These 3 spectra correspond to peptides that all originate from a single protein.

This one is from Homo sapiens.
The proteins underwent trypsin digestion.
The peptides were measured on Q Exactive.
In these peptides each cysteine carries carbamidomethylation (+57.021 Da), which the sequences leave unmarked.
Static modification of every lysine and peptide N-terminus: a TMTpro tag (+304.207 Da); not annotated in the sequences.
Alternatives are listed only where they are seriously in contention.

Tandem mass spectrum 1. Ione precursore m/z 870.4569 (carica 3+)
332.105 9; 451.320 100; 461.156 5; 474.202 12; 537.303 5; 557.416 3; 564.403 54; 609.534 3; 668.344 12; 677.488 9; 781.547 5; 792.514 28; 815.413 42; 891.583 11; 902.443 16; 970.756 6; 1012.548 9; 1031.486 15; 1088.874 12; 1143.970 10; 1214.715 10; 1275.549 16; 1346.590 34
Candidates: {"TMMFSEDEALCVVDLLK": 0.99}
Annotated peaks: 451.320 -> y1, 564.403 -> y2, 815.413 -> b4, 1346.590 -> b9, 792.514 -> y4, 902.443 -> b5, 1275.549 -> b8, 1031.486 -> b6, 668.344 -> b3, 474.202 -> internal EALC, 891.583 -> y5, 677.488 -> y3, 537.303 -> b2

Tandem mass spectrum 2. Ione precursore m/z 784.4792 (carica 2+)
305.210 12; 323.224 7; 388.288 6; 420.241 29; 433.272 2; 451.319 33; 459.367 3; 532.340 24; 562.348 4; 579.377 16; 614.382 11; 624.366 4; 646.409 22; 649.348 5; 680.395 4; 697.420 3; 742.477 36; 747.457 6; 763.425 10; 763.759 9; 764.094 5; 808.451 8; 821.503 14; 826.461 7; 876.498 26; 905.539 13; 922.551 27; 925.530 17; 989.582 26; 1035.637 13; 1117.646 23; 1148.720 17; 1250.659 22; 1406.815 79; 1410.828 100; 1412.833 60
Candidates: {"DLLTELQK": 0.99}
Annotated peaks: 451.319 -> y1, 420.241 -> b1, 922.551 -> y5, 989.582 -> b6, 876.498 -> b5, 1117.646 -> b7, 646.409 -> b3, 1148.720 -> y7, 579.377 -> y2, 821.503 -> y4, 1035.637 -> y6, 747.457 -> b4, 562.348 -> y2-NH3

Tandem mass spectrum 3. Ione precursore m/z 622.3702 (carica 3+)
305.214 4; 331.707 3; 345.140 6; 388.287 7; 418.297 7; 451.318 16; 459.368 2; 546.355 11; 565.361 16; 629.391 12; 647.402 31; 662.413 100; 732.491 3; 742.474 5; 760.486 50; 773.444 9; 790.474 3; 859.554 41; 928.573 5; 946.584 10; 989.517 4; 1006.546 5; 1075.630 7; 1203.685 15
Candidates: {"LQTLVSEQPNK": 0.99}
Annotated peaks: 662.413 -> y3, 760.486 -> b4, 859.554 -> b5, 647.402 -> b3, 565.361 -> y2, 451.318 -> y1, 1203.685 -> b8, 629.391 -> b3-H2O, 546.355 -> b2, 946.584 -> b6, 773.444 -> y4-NH3, 1075.630 -> b7, 418.297 -> b1, 345.140 -> internal SEQ, 1006.546 -> y6, 742.474 -> b4-H2O, 928.573 -> b6-H2O, 305.214 -> intact tag, 989.517 -> y6-NH3, 732.491 -> a4, 790.474 -> y4, 331.707 -> y3^2

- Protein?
  Kinectin (KTN1, Q86UP2).

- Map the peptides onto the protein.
  TMMFSEDEALCVVDLLK (293-309), LQTLVSEQPNK (717-727), DLLTELQK (1232-1239).

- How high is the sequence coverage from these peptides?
  Covered residues: 36/1357 (3%).